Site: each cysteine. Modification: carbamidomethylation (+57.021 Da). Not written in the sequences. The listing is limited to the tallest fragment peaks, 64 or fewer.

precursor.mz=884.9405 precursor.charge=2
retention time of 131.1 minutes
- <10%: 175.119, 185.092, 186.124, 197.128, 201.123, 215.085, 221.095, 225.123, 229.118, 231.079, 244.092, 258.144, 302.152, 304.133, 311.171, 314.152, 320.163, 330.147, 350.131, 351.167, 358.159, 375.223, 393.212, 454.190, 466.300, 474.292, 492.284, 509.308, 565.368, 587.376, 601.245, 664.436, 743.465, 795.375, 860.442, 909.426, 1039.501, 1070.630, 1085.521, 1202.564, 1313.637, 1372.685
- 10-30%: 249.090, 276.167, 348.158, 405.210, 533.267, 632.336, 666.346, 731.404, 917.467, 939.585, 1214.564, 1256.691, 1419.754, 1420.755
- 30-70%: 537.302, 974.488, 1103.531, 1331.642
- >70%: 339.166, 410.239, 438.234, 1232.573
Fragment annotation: y_1 = 175.119, y_2 = 276.167, y_3 = 405.210, y_4 = 533.267, y_5 = 632.336, y_6 = 731.404, y_7 = 860.442, y_8 = 917.467, y_9 = 974.488, y_10 = 1103.531, y_11 = 1232.573, y_12 = 1331.642, b_2 = 225.123, b_3 = 339.166, b_4 = 438.234, b_5 = 537.302, b_6 = 666.346, b_9 = 909.426, y_10-H2O = 1085.521, y_11-H2O = 1214.564, y_12-H2O = 1313.637, a_2 = 197.128, a_3 = 311.171, a_4 = 410.239, a_5 = 509.308, int. VE-CO = 201.123, int. VE = 229.118, int. EGG = 244.092, int. VEE = 358.159
Call: (-17.03)-QINVVEEGGEVVQETR
Reliability: very strong
Modified residues: cyclisation to pyroglutamate on the N-terminus | Molecular formula: C74H121N21O29 | Calculated monoisotopic mass: 1767.8639 Da | Mass error: +1.4 ppm | Intensity explained: 75% | Cleavages seen: 14 of 15 | Species: Aquifex aeolicus | Measured neutral mass: 1767.866 Da | Order not shown by the fragments: Q1-I2
Probably mixed in: M(+15.99)TVYGEMPVGVLVVEK [z=2] - b_2 = 249.090, b_3 = 348.158, y_3 = 375.223, y_4 = 474.292, y_5 = 587.376, y_7 = 743.465, y_9 = 939.585, y_10 = 1070.630, y_12 = 1256.691, y_13 = 1419.754

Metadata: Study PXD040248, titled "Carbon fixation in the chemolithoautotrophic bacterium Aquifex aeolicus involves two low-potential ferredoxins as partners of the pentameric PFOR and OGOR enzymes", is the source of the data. Organism of origin: Aquifex aeolicus. Experimental condition: strain: VF5; material: cells; medium: SME mineral medium with thiosulfate under H2/CO2; time: late exponential phase; extract: total protein extract (5% SDS), S-Trap digestion. Proteins were digested with trypsin. For these measurements the instrument was Q Exactive and fragmentation was done by HCD.